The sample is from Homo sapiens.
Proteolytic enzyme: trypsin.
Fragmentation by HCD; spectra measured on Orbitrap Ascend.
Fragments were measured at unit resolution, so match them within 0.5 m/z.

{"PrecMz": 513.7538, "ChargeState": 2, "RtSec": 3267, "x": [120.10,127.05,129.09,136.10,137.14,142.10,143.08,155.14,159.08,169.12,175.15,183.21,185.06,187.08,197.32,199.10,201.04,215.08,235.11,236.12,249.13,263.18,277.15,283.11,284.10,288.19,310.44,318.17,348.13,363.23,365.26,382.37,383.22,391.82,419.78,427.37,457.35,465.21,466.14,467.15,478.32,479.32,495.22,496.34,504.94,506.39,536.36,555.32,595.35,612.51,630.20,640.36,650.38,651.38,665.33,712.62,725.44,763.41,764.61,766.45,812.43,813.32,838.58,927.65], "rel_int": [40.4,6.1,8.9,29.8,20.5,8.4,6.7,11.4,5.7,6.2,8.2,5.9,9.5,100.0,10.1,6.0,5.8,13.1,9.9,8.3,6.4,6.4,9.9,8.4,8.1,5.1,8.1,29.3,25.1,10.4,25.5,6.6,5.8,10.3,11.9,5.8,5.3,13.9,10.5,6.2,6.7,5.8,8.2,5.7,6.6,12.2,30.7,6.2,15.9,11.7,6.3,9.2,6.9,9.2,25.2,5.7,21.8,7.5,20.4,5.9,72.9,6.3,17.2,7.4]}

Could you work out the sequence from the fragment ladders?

Precursor m/z 513.7538, charge 2+, neutral mass 1025.493 Da.

Series: y; read from: C-terminus; start: water plus a proton (19.018):
y ion 155.14: +136.12 = an unresolved gap
y ion 318.17: +163.03 = Y
y ion 465.21: +147.04 = F
y ion 536.36: +71.15 = A
y ion 665.33: +128.97 = E
y ion 812.43: +147.10 = F
MH+ exceeds the last y ion by 214.07, corresponding to possibly D + V, or L/I + T

The steps fix (214.07 Da)FEAFY(136.12 Da), where a mass stands for residues that they leave open.

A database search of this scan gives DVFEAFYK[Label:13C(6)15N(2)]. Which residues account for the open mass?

The gap of 214.07 is DV, calculated 214.095.
The gap of 136.12 is K[Label:13C(6)15N(2)], calculated 136.109.
The peptide's calculated mass is 1025.495 Da.

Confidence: 99%
Marked peaks: 155.14 is y1, 318.17 is y2, 465.21 is y3, 536.36 is y4, 665.33 is y5, 812.43 is y6, 215.08 is b2, 187.08 is a2, 504.94 is precursor-H2O(2+), 120.10 is F immonium, 136.10 is Y immonium, 813.32 is y6 iso1